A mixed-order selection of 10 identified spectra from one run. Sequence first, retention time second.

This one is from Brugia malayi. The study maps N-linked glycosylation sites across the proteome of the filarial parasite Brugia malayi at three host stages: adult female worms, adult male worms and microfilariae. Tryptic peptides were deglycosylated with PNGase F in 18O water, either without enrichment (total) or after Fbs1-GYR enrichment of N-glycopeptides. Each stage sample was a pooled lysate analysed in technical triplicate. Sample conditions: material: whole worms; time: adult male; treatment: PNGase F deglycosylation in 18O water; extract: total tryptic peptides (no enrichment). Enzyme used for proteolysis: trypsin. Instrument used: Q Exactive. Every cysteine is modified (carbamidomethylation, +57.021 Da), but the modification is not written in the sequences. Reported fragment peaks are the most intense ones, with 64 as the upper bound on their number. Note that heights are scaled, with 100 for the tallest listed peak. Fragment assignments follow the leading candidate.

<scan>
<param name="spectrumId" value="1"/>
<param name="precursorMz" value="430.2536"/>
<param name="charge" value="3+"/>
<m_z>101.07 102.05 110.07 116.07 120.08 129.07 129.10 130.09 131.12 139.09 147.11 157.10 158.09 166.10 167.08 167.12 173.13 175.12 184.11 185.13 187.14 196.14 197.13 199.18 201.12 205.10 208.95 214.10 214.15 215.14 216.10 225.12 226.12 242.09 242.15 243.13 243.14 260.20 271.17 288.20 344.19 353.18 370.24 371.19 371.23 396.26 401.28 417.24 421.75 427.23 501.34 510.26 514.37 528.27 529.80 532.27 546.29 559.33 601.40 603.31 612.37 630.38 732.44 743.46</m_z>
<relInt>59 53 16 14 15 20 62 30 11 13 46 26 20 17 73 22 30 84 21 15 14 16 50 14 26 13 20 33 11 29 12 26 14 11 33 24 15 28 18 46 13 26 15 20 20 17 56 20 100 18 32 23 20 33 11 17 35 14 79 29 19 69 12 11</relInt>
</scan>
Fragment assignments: 630.38: y5, 129.10: y1-H2O, 101.07: immonium Q, 102.05: immonium E, 147.11: y1, 546.29: b5, 528.27: b5-H2O, 501.34: y4, 130.09: y1-NH3, 260.20: y2, 353.18: int(ELQ-H2O), 371.19: int(ELQ), 371.23: y3-NH3, 612.37: y5-H2O, 427.23: b4-H2O, 243.14: b2, 370.24: y3-H2O, 226.12: b2-NH3, 344.19: b3, 743.46: y6
Candidates, best first:
1. KNTTTIELQIK: 0.99
RT: 139.9 min

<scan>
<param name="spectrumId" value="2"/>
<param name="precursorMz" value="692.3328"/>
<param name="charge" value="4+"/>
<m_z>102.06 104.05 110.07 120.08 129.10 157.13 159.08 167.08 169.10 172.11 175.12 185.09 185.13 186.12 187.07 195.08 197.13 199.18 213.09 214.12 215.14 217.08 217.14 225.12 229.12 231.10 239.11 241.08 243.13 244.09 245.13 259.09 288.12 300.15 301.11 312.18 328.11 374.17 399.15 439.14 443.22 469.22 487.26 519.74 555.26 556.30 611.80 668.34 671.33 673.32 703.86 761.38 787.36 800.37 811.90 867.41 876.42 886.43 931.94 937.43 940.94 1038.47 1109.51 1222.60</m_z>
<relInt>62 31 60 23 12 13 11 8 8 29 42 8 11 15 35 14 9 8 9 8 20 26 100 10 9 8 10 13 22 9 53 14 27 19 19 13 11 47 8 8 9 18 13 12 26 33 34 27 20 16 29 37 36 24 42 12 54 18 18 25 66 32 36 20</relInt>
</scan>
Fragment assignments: 217.14: a2, 940.94: y16²⁺, 102.06: immonium E, 110.07: immonium H, 876.42: y15²⁺, 245.13: b2, 374.17: b3, 811.90: y14²⁺, 175.12: y1, 761.38: y13²⁺, 1109.51: y9, 787.36: b7, 187.07: int(GE), 611.80: y10²⁺, 556.30: y4, 1038.47: y8, 104.05: immonium M, 703.86: y12²⁺, 288.12: int(TDA), 668.34: y11²⁺, 217.08: int(TD), 555.26: y9²⁺, 937.43: y7, 800.37: y6, 243.13: int(LE), 1222.60: y10, 215.14: int(LE-CO), 671.33: y5, 301.11: int(GEN), 300.15: int(ELG), 886.43: b8, 931.94: y16-H2O²⁺, 469.22: y7²⁺, 673.32: b6, 186.12: int(NV-CO), 259.09: int(EE), 157.13: int(AL-CO), 312.18: y2, 487.26: b4, 241.08: int(EE-H2O), 519.74: y8²⁺, 867.41: y15-H2O²⁺, 159.08: int(GE-CO), 185.13: int(AL), 225.12: int(LE-H2O), 239.11: int(TH), 244.09: int(EN), 229.12: int(VE), 443.22: y3, 213.09: int(ET-H2O), 231.10: int(ET), 214.12: int(NV)
Candidates, best first:
1. MLELGENVEETDALLATHEDLMHR: 0.99
RT: 162.8 min

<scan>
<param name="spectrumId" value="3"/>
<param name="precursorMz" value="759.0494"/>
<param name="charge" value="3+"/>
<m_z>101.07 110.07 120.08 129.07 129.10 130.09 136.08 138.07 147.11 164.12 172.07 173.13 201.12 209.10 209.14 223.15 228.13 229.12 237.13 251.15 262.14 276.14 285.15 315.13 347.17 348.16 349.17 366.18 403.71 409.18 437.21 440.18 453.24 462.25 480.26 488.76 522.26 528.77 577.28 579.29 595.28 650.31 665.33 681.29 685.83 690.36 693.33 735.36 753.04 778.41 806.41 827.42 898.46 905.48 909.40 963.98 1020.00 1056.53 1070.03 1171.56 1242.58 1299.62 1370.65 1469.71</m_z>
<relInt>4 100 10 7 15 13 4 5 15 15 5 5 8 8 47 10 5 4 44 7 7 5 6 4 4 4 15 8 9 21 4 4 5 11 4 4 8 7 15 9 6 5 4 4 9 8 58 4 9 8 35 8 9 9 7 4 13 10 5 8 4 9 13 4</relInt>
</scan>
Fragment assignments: 110.07: immonium H, 693.33: b7, 209.14: a2, 237.13: b2, 806.41: b8, 409.18: b4, 147.11: y1, 577.28: y5, 349.17: y3, 129.10: y1-H2O, 1020.00: y21²⁺, 1370.65: y14, 130.09: y1-NH3, 462.25: y4, 1056.53: y10, 223.15: int(HI-CO), 685.83: y14²⁺, 753.04: prec-H2O³⁺, 579.29: b6, 403.71: b8²⁺, 1299.62: y13, 905.48: b9, 898.46: y8, 366.18: int(HID), 690.36: y6, 1171.56: y11, 778.41: a8, 201.12: int(IS), 522.26: b5, 827.42: y7, 209.10: int(AH), 251.15: int(HI), 528.77: y10²⁺, 262.14: y2, 129.07: int(AG), 285.15: int(LGN), 172.07: int(GN), 228.13: int(NI), 650.31: y13²⁺, 173.13: int(IS-CO), 453.24: b9²⁺, 276.14: b3-H2O, 735.36: y15²⁺, 347.17: b7²⁺, 229.12: int(DL), 437.21: int(AHID), 963.98: b20²⁺, 665.33: a7, 1242.58: y12, 101.07: int(AG-CO), 1469.71: y15, 315.13: int(AGAD), 488.76: b10²⁺
Candidates, best first:
1. HVGDLGNIVAGADGTAHIDISDK: 0.99
RT: 155.5 min

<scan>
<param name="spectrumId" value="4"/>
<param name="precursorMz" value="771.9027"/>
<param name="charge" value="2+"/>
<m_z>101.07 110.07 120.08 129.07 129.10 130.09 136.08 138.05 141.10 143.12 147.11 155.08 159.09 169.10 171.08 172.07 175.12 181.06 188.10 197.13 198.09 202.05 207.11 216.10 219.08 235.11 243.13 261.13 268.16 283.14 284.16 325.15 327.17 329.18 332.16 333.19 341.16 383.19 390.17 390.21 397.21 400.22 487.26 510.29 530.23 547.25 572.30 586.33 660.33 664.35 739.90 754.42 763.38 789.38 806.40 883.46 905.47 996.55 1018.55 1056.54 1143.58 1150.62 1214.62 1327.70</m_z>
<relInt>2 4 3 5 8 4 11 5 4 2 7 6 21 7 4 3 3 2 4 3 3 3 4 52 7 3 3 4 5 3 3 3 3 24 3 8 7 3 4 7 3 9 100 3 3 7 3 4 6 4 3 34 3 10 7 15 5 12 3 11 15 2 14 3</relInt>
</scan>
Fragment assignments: 487.26: y4, 216.10: b2, 754.42: y7, 329.18: b3, 159.09: immonium W, 1143.58: y10, 883.46: y8, 1214.62: y11, 996.55: y9, 1056.54: b10, 789.38: b7, 400.22: b4, 333.19: y2, 129.10: y1-H2O, 341.16: int(PGW), 390.21: y3, 147.11: y1, 169.10: int(PA), 547.25: b5, 219.08: int(AM[Oxidation]), 155.08: int(PG), 660.33: b6, 268.16: int(PAV), 261.13: int(M[Oxidation]L), 188.10: a2, 664.35: y12²⁺, 141.10: int(PA-CO), 390.17: int(M[Oxidation]LE), 586.33: y5, 130.09: y1-NH3, 332.16: int(LAM[Oxidation]), 383.19: b4-NH3, 572.30: y10²⁺, 739.90: prec-CH4SO²⁺, 197.13: int(VP), 198.09: b2-H2O, 397.21: int(EPAV), 1327.70: y12, 530.23: b5-NH3, 763.38: prec-NH3²⁺, 243.13: int(LE), 1150.62: y11-CH4SO
Candidates, best first:
1. TNLAM[Oxidation]LEPAVPGWK: 0.99
RT: 139.6 min

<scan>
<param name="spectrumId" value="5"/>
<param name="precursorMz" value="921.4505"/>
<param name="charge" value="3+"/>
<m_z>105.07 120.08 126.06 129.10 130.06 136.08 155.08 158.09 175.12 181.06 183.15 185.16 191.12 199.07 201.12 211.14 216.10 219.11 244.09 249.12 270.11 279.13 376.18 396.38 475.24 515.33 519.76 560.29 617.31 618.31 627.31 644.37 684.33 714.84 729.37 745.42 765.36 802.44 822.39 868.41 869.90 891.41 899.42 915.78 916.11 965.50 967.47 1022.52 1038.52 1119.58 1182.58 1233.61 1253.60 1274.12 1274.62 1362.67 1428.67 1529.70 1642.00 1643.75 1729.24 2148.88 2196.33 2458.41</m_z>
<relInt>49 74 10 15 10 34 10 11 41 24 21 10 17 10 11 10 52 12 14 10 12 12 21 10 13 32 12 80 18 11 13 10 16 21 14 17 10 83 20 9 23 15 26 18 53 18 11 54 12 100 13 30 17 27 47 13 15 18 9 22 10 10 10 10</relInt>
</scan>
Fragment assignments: 1119.58: y10, 802.44: y7, 560.29: y10²⁺, 120.08: immonium F, 1022.52: y9, 916.11: prec-NH3³⁺ 13C, 216.10: b2, 1274.62: y23²⁺ 13C, 175.12: y1, 136.08: immonium Y, 515.33: y4, 1233.61: y11, 1274.12: y23²⁺, 899.42: b8, 1643.75: b15, 183.15: int(PL-CO), 822.39: b15²⁺, 1529.70: b14, 915.78: prec-NH3³⁺, 965.50: y8, 617.31: y11²⁺, 191.12: int(AF-CO), 745.42: y6, 1253.60: b12, 684.33: int(PLSDRD), 244.09: int(EN), 627.31: b12²⁺, 1182.58: b11, 1362.67: y12, 219.11: int(AF), 158.09: y1-NH3, 201.12: int(LS), 618.31: b12-H2O²⁺, 644.37: y5, 211.14: int(PL), 155.08: int(PG), 199.07: b2-NH3, 765.36: b14²⁺
Candidates, best first:
1. SQPLSDRDPSVAFENPGYGTEVQIR: 0.99
RT: 142.1 min

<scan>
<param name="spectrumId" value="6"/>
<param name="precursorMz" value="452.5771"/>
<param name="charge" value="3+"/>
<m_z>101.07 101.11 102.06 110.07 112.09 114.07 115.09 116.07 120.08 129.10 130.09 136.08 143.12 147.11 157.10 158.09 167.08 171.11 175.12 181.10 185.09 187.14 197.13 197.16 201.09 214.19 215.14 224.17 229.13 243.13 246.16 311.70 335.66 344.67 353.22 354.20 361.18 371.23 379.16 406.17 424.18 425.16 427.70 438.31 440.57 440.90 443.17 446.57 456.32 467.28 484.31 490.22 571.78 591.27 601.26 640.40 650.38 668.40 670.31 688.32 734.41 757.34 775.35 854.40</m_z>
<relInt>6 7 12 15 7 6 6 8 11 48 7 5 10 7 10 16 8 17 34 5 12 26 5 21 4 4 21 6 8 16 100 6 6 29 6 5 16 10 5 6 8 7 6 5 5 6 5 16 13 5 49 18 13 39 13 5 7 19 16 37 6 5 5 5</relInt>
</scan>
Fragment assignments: 246.16: y2, 484.31: b4, 591.27: y5, 688.32: y6, 175.12: y1, 344.67: y6²⁺, 215.14: int(IE-CO), 668.40: b6, 490.22: y4, 243.13: int(IE), 670.31: y6-H2O, 446.57: prec-H2O³⁺, 361.18: y3, 158.09: y1-NH3, 456.32: a4, 102.06: immonium E, 185.09: int(PS), 157.10: int(PS-CO), 371.23: b3, 229.13: y2-NH3, 167.08: int(PS-H2O), 112.09: immonium R-NH3, 650.38: b6-H2O, 101.11: a1, 427.70: y8-H2O²⁺, 224.17: b2-H2O, 335.66: y6-H2O²⁺, 353.22: b3-H2O, 757.34: y7-H2O, 181.10: y3²⁺, 854.40: y8-H2O, 467.28: b4-NH3, 775.35: y7, 354.20: b3-NH3, 443.17: int(PTED), 640.40: a6, 214.19: a2
Candidates, best first:
1. KIELPSPTEDAR: 0.99
RT: 138.8 min

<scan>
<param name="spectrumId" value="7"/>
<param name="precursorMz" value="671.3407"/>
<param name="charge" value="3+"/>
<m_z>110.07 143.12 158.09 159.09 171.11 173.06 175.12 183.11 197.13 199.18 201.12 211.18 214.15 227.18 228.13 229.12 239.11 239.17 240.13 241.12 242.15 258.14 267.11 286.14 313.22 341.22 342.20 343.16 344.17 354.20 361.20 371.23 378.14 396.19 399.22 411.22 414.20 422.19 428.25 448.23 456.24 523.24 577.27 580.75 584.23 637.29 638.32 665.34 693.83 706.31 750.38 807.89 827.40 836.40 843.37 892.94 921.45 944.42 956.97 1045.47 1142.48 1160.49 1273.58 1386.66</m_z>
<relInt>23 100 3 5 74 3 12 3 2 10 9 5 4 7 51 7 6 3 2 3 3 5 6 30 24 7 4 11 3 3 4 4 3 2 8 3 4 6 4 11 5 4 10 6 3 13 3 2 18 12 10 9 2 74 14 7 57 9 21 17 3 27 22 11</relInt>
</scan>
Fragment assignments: 143.12: a2, 171.11: b2, 836.40: y14²⁺, 921.45: y16²⁺, 228.13: b3, 286.14: int(IGD), 1160.49: y9, 313.22: a4, 110.07: immonium H, 1273.58: y10, 956.97: y17²⁺, 693.83: y11²⁺, 1045.47: y8, 843.37: y6, 637.29: y10²⁺, 706.31: y5, 175.12: y1, 448.23: y3, 343.16: int(GIGD), 1386.66: y11, 577.27: y4, 750.38: y12²⁺, 199.18: int(IL-CO), 944.42: y7, 807.89: y13²⁺, 201.12: int(DI-CO), 399.22: int(IGDI), 229.12: int(DI), 227.18: int(IL), 892.94: y15²⁺, 341.22: b4, 580.75: y9²⁺, 239.11: int(TH), 267.11: int(HE), 422.19: y6²⁺, 159.09: immonium W, 523.24: y8²⁺, 342.20: int(DIL), 361.20: y2, 242.15: int(AGI), 173.06: int(GD), 638.32: y17³⁺, 158.09: y1-NH3, 344.17: y2-NH3, 1142.48: y9-H2O, 665.34: prec-H2O³⁺, 827.40: y14-H2O²⁺
Candidates, best first:
1. VAGIGDILLDTTHEESWR: 0.99
RT: 162.7 min

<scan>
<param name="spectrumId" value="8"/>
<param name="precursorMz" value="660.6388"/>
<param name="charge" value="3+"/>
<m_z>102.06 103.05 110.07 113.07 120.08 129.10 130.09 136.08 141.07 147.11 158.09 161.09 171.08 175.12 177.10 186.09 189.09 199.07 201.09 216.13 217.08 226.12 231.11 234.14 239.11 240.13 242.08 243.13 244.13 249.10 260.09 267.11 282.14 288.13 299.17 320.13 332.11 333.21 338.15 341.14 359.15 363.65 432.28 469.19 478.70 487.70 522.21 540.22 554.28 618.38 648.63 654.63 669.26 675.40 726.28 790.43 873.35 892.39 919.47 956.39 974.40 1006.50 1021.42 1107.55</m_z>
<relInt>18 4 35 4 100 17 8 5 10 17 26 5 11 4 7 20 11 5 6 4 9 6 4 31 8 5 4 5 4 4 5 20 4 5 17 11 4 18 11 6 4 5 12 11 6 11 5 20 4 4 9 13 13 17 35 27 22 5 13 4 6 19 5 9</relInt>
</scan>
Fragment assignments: 120.08: immonium F, 726.28: b7, 110.07: immonium H, 234.14: y2, 790.43: y8, 873.35: b8, 540.22: b5, 267.11: b2, 1006.50: y10, 102.06: immonium E, 333.21: y3, 147.11: y1, 129.10: y1-H2O, 675.40: y7, 919.47: y9, 669.26: b6, 654.63: prec-H2O³⁺, 432.28: y4, 338.15: b3, 469.19: b4, 320.13: b3-H2O, 189.09: int(TS), 171.08: int(TS-H2O), 487.70: b9²⁺, 1107.55: y11, 217.08: int(SE), 239.11: a2, 130.09: y1-NH3, 201.09: int(EA), 974.40: b9, 226.12: int(GSV-H2O), 478.70: b9-H2O²⁺, 363.65: b7²⁺, 199.07: int(SE-H2O), 161.09: int(TS-CO), 522.21: b5-H2O, 260.09: int(DGS), 956.39: b9-H2O, 359.15: int(DGSV), 554.28: y11²⁺, 249.10: b2-H2O, 332.11: int(SED), 216.13: y2-H2O, 244.13: int(GSV), 618.38: y6, 242.08: int(DGS-H2O)
Candidates, best first:
1. HEAMAEGFTSEDGSVVVSK: 0.99
RT: 135.2 min

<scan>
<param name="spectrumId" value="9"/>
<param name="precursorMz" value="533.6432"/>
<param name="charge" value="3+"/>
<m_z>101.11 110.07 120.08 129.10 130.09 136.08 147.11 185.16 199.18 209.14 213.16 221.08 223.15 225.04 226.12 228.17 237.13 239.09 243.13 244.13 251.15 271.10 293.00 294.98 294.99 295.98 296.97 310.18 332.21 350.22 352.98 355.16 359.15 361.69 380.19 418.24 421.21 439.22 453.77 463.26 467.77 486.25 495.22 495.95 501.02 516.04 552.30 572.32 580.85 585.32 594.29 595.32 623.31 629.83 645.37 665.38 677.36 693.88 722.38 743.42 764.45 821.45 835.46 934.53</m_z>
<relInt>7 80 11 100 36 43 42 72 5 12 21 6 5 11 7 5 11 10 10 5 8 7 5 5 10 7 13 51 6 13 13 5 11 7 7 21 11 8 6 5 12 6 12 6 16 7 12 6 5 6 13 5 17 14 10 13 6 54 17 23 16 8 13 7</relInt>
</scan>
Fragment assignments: 129.10: y1-H2O, 110.07: immonium H, 185.16: a2, 693.88: y11²⁺, 310.18: y2, 136.08: immonium Y, 147.11: y1, 130.09: y1-NH3, 743.42: y12²⁺, 213.16: b2, 418.24: b7²⁺, 764.45: y6, 629.83: y10²⁺, 350.22: int(LHV), 835.46: b7, 665.38: y5, 467.77: b8²⁺, 495.22: int(DELH), 552.30: y4, 209.14: int(HV-CO), 237.13: int(HV), 421.21: y3-H2O, 243.13: int(EL), 645.37: b11²⁺, 439.22: y3, 251.15: int(LH), 934.53: b8, 380.19: int(ELH), 101.11: immonium K, 572.32: y9²⁺, 495.95: y12³⁺, 486.25: int(KDEL), 585.32: b5, 580.85: b10²⁺, 244.13: int(KD), 223.15: int(LH-CO), 228.17: int(VK)
Candidates, best first:
1. IVKDELHVIIEYK: 0.95
RT: 160.0 min

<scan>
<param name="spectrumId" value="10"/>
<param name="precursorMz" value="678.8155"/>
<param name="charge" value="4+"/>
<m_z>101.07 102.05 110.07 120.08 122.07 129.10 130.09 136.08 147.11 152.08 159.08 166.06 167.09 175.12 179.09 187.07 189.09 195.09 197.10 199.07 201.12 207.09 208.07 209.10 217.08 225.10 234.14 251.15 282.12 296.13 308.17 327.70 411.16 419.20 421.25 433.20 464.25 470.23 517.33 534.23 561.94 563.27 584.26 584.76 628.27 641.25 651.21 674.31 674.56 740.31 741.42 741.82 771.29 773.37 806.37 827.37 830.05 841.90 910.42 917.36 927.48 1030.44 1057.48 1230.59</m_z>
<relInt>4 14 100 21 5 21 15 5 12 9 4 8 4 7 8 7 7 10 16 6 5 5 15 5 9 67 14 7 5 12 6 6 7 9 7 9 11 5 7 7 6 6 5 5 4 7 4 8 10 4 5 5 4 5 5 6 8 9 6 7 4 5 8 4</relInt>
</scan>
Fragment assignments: 110.07: immonium H, 225.10: b2, 129.10: y1-H2O, 120.08: immonium F, 197.10: a2, 130.09: y1-NH3, 234.14: y2, 102.05: immonium E, 147.11: y1, 296.13: b3, 464.25: y9²⁺, 195.09: int(HG), 674.56: prec-NH3⁴⁺, 841.90: y16²⁺, 217.08: int(DT), 830.05: y23³⁺, 674.31: prec-H2O⁴⁺, 189.09: int(ST), 411.16: b4, 187.07: int(AD), 641.25: b6, 421.25: int(HGLL), 917.36: b8, 517.33: y5, 251.15: int(IH), 199.07: int(DT-H2O), 327.70: y6²⁺, 308.17: int(HGL), 563.27: y11-H2O²⁺, 207.09: b2-H2O, 584.76: b10²⁺ 13C, 282.12: int(SHG), 773.37: y15²⁺, 209.10: int(HA), 806.37: y22³⁺, 741.82: b13²⁺, 584.26: b10²⁺, 741.42: y7, 201.12: int(LS), 1030.44: b9, 167.09: int(HG-CO), 1230.59: y12, 927.48: y9, 159.08: int(AD-CO)
Candidates, best first:
1. SHADTEFEIHSEVSTDGESHGLLSK: 0.99
RT: 158.1 min